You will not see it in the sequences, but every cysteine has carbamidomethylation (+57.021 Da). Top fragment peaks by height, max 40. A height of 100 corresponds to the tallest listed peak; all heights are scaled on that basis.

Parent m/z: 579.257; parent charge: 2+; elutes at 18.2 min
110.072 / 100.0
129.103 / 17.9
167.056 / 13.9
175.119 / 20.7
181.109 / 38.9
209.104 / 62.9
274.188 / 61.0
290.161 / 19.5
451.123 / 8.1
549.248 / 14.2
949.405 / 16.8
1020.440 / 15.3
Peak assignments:
| m/z | ion |
|---|---|
| 175.12 | y1 |
| 274.19 | y2 |
| 549.25 | y4 |
| 949.41 | y8 |
| 1020.44 | y9 |
| 209.10 | b2 |
| 290.16 | b3-H2O |
| 181.11 | a2 |
| 110.07 | H immonium |
Top candidate: HAVEGDCDVR, firm
Calculated mass: 1156.4931 Da; Bond coverage: 5 of 9; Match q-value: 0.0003; Protein match: Alpha-2-HS-glycoprotein (AHSG, A0A5F5Q0V8); Residues: 107-116; Species: Equus caballus; Specificity: one end was not made by the enzyme; Order not shown by the fragments: V3-D6, C7-D8

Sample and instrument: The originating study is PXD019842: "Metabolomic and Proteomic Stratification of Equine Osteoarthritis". Species sampled: Equus caballus. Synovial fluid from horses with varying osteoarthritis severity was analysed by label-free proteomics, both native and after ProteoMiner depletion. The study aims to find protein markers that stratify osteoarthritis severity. Sample details: material: synovial fluid; extract: ProteoMiner depleted. The proteins had been digested by trypsin. Run on Q Exactive.